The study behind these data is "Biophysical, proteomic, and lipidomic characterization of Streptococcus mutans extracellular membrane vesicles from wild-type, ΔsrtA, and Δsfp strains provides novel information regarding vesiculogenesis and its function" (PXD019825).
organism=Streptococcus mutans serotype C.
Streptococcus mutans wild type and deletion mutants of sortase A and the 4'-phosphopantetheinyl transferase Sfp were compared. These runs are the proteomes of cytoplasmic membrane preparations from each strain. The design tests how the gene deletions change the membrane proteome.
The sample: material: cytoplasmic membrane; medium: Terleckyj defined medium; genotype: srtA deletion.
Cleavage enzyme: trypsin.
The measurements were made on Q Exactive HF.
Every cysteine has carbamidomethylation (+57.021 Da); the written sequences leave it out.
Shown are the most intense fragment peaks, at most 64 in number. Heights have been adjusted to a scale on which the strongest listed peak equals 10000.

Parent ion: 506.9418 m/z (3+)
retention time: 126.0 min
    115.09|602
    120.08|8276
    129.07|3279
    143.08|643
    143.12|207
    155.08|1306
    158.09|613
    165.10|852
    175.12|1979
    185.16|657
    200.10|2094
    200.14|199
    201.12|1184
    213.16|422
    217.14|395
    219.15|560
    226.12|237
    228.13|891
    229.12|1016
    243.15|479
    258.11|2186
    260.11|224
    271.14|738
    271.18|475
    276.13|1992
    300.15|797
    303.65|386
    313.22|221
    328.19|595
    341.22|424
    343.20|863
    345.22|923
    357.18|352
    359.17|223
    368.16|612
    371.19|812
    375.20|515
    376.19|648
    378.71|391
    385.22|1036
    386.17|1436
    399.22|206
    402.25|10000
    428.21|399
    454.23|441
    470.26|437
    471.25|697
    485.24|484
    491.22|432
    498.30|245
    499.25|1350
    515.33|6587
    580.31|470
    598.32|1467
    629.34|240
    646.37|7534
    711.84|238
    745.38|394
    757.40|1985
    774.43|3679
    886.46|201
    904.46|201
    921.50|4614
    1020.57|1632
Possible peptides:
#1 GAAADIVFQMLGGIR, probability 0.99
Chemical formula: C67H111N19O19S
Error: +0.7 ppm
Matched intensity: 89%
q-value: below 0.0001
From protein: Inosine-5'-monophosphate dehydrogenase (guaB, A0AAX1K1D5)
Location: 431-445
Neutral mass: 1517.804 Da
Residues the ladder does not order: G1-A2, G13-I14
Fragment annotation: 175.12 (y1), 345.22 (y3), 402.25 (y4), 515.33 (y5), 646.37 (y6), 774.43 (y7), 921.50 (y8), 1020.57 (y9), 129.07 (b2), 200.10 (b3), 271.14 (b4), 386.17 (b5), 499.25 (b6), 598.32 (b7), 745.38 (b8), 158.09 (y1-NH3), 271.18 (y2-NH3), 385.22 (y4-NH3), 498.30 (y5-NH3), 629.34 (y6-NH3), 757.40 (y7-NH3), 904.46 (y8-NH3), 368.16 (b5-H2O), 580.31 (b7-H2O), 243.15 (a4), 471.25 (a6), 115.09 (internal AA-CO), 143.08 (internal AA), 185.16 (internal IV-CO), 201.12 (internal DI-CO), 213.16 (internal IV), 228.13 (internal LGG), 229.12 (internal DI), 258.11 (internal AAD), 260.11 (internal QM), 276.13 (internal FQ), 300.15 (internal ADI), 328.19 (internal DIV), 341.22 (internal LGGI), 371.19 (internal AADI), 375.20 (internal VFQ), 399.22 (internal ADIV), 120.08 (immonium F)